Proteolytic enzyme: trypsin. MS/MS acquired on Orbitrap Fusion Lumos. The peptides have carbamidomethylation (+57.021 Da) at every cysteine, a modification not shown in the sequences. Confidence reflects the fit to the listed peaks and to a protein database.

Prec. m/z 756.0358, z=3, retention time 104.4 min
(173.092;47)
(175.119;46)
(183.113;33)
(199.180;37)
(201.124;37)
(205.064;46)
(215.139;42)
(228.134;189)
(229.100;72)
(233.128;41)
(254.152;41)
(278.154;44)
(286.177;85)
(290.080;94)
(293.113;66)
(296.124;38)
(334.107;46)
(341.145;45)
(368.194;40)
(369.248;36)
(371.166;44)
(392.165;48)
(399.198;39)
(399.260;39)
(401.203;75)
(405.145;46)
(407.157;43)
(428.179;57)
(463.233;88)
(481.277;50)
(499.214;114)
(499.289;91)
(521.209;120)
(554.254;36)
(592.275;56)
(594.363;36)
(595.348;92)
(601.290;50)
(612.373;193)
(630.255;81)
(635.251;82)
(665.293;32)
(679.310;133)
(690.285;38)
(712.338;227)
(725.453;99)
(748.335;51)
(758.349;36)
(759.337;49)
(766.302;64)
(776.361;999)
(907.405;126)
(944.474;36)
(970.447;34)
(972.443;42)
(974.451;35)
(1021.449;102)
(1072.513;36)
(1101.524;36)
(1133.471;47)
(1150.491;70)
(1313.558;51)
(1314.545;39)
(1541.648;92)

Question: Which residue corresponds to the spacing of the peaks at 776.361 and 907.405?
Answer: Here the gap is 131.044, a match for methionine (M) with its residue mass of 131.040.

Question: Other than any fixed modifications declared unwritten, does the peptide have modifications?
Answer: No, none to report.

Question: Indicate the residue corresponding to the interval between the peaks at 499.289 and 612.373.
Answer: Peak-to-peak difference 113.084; matches leucine or isoleucine (L/I), residue mass 113.084.

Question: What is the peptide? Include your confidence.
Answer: {"INVTALLPMYENMPSENAMK": "99%"}

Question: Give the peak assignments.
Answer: y2 278.15, y4 463.23, y5 592.28, y6 679.31, y7 776.36, y8 907.41, y9 1021.45, y10 1150.49, y11 1313.56, y13 1541.65, y17++ 970.45, b2 228.13, b5 499.29, b6 612.37, b7 725.45, y7-H2O 758.35, y7-NH3 759.34, y10-NH3 1133.47, b5-H2O 481.28, b6-H2O 594.36, b6-NH3 595.35, int. TA 173.09, int. VT-H2O 183.11, int. VT 201.12, int. PM 229.10, int. TAL 286.18, int. YE 293.11, int. PMY 392.17, int. TALL 399.26, int. YEN 407.16, int. PSEN 428.18, int. PSENA 499.21, int. PMYE 521.21, int. PSENAM 630.26, int. PMYEN 635.25